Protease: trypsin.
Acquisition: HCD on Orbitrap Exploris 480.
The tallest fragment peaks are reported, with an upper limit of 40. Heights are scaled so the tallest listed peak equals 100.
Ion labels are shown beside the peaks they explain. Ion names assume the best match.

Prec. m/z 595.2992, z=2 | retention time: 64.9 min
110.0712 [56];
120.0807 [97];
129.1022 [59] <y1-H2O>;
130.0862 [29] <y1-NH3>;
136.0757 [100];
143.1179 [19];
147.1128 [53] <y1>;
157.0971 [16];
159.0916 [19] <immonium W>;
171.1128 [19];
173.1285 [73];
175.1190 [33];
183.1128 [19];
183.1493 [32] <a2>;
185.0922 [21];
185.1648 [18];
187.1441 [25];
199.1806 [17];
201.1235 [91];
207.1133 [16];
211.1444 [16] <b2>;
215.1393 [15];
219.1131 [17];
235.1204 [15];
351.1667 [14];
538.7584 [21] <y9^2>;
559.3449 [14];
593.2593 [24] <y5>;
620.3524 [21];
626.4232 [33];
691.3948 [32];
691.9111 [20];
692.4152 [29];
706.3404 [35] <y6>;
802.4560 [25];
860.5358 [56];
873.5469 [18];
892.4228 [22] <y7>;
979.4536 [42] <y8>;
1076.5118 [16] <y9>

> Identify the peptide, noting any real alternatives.
IPSWLAEMDK - 99%

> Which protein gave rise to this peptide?
Peptidase U32 (GQ588_06700, A0A857DHT2), residues 284 to 293.

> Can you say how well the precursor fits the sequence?
Theoretical m/z = 595.2997, thus error = -0.9 ppm.

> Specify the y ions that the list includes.
y1, y5, y6, y7, y8 and y9.